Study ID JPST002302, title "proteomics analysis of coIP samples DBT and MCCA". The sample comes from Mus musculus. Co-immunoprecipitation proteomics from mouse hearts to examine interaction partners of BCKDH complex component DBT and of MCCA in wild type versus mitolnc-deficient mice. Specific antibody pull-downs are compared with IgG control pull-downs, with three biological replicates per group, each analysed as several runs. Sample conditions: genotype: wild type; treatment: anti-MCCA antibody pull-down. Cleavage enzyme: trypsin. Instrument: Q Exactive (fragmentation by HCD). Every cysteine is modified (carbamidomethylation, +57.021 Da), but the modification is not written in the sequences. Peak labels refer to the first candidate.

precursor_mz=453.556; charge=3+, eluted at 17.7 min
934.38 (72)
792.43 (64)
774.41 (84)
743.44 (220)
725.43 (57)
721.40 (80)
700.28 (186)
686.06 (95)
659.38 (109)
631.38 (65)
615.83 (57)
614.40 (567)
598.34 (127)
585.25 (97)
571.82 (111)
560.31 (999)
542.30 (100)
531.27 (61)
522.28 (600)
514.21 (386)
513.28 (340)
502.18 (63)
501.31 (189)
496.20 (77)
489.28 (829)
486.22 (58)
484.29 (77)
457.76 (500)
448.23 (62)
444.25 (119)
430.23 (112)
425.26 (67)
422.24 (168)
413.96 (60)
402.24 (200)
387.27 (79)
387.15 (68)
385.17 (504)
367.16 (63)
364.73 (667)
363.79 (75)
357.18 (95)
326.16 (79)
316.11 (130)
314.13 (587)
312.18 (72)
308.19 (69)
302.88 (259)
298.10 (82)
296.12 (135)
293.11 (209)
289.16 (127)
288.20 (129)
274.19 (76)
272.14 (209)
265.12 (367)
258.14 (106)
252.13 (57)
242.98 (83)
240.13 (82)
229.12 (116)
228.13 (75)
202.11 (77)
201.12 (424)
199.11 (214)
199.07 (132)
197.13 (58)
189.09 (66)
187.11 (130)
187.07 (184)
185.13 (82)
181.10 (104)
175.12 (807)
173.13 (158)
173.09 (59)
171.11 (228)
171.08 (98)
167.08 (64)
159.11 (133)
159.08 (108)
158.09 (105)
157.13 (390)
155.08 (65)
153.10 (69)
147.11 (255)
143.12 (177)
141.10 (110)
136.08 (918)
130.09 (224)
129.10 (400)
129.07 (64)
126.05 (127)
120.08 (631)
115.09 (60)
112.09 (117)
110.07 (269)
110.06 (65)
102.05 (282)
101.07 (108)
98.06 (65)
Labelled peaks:
ion	m/z
y1 +R	175.12
y2 +N	289.16
y3 +L	402.24
y4 +S	489.28
y5 +A	560.31
y6 +V	659.38
y7 +D	774.41
b1 +[+26.0157]-A	98.06
b2 +T	199.11
b3 +D	314.13
b4 +A	385.17
b5 +E	514.21
b6 +A	585.25
b7 +D	700.28
y1-NH3	158.09
y2-NH3	272.14
y5-H2O	542.30
b2-H2O	181.10
b3-H2O	296.12
b4-H2O	367.16
b5-H2O	496.20
a2	171.11
a4	357.18
a5	486.22
VAS-H2O internal	240.13
VAS internal	258.14
DAE-H2O internal	298.10
DAE internal	316.11
DAEA internal	387.15
immonium E	102.05
immonium R-NH3	112.09
Peptide call: [+26.0157]-ATDAEADVASLNR [0.85]
Cleavages seen: 12 of 12